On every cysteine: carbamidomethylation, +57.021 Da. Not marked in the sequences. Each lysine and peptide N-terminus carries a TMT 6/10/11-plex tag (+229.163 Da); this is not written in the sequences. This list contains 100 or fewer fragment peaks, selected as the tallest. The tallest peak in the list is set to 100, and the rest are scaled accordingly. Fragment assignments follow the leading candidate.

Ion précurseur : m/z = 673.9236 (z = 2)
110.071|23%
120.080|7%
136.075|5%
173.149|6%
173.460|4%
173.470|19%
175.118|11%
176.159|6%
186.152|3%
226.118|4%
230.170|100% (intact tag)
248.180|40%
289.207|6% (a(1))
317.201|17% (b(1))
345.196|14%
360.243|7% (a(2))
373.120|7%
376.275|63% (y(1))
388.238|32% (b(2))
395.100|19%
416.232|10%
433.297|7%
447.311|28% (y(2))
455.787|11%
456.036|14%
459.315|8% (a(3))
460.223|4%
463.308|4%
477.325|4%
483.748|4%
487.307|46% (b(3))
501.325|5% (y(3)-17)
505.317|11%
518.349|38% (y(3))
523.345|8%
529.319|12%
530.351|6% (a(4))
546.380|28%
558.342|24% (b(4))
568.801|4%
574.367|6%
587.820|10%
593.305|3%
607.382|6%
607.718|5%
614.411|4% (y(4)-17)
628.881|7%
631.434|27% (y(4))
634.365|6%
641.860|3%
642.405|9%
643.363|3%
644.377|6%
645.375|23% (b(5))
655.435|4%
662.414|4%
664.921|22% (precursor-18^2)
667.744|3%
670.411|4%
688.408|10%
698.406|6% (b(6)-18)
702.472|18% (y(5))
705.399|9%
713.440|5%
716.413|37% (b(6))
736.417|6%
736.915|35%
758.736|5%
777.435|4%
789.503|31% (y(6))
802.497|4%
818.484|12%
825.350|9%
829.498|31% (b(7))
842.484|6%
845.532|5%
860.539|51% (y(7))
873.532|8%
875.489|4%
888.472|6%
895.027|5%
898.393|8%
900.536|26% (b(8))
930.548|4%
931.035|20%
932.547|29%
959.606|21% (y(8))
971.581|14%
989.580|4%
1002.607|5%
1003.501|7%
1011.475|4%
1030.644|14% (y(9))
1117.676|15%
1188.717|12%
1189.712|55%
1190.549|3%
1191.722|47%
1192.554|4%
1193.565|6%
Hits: {"SAVASAIAAK": 0.99}
Mods: only the fixed ones; Molecular formula: C54[13C]8H109N13[15N]2O17; Theoretical neutral mass: 1345.8335 Da; Precursor error: -0.6 ppm; Share of listed intensity explained: 48%; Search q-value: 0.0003; Residues whose order the peaks leave open: none

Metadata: Species sampled: Thermochaetoides thermophila. Sample conditions: strain: CGMCC 3.17990; material: mycelium; medium: CCM medium; time: 3 days growth; temperature: 30, 50 and 55 °C mixed in one TMT set; fraction: 4. Proteolytic enzyme: trypsin. Instrument: Q Exactive Plus (fragmentation by HCD).